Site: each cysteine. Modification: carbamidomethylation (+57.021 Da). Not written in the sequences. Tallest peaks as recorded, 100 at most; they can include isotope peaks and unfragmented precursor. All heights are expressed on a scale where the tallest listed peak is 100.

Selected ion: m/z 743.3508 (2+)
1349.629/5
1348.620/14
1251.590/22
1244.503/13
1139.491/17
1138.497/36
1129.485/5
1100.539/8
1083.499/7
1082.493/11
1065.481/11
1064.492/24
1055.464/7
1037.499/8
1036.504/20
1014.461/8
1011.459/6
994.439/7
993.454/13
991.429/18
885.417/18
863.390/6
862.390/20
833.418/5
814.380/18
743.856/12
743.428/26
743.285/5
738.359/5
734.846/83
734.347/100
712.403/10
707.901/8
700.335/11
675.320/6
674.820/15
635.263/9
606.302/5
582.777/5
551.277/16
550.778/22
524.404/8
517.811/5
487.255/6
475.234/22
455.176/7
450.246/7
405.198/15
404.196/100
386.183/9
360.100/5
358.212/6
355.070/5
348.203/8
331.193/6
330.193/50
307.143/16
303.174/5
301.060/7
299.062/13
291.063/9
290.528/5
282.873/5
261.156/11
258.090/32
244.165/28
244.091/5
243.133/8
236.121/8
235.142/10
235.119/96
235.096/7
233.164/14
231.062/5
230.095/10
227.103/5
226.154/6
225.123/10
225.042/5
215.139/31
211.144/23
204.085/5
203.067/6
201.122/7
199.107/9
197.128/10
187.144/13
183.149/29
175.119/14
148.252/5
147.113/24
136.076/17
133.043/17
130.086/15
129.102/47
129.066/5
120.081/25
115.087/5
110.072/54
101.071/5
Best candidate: HPLFEGGLCAPCK
Estimated confidence: 0.99
Modified residues: only the fixed ones | Molecular formula: C65H100N18O18S2 | Intensity explained: 65% | Bond coverage: 11 of 12 | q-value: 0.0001 | Taxon: Mus musculus
Peaks accounted for:
734.347 → prec-H2O(2+)
404.196 → y3
235.119 → b2
734.846 → prec-H2O(2+)+i
110.072 → immonium H
330.193 → b3-H2O
129.102 → y1-H2O
1138.497 → y10
258.090 → internal PC
183.149 → internal PL-CO
120.081 → immonium F
147.113 → y1
1064.492 → b10-H2O
211.144 → internal PL
1251.590 → y11
475.234 → y4
862.390 → y8
991.429 → y9
1139.491 → y10+i
133.043 → immonium C(cam)
307.143 → y2
130.086 → y1-NH3
405.198 → y3+i
674.820 → y12(2+)
1348.620 → y12
993.454 → b9-H2O
1082.493 → b10
230.095 → internal PC-CO
386.183 → y3-H2O
635.263 → y5
236.121 → b2+i
348.203 → b3
1083.499 → b10+i
863.390 → y8+i
1011.459 → b9
487.255 → internal PLFE
675.320 → y12(2+)+i
358.212 → internal PLF
331.193 → b3-H2O+i
738.359 → b7
833.418 → b8-H2O
606.302 → b5-H2O
244.091 → internal EGG
1349.629 → y12+i
Likely also present: EIDDEANSYFQR [z=2] - y1 175.119, b2 243.133, y3 450.246, y5 700.335, y6 814.380, y7 885.417, y8 1014.461, y9 1129.485

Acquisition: The sample derives from Mus musculus. Experimental condition: strain: E14 mouse embryonic stem cells; material: cell lysate; genotype: stable expression of human PADI4; extract: cyclic peptide pull-down. The proteins had been digested by trypsin. How were the spectra acquired? On Q Exactive, using HCD.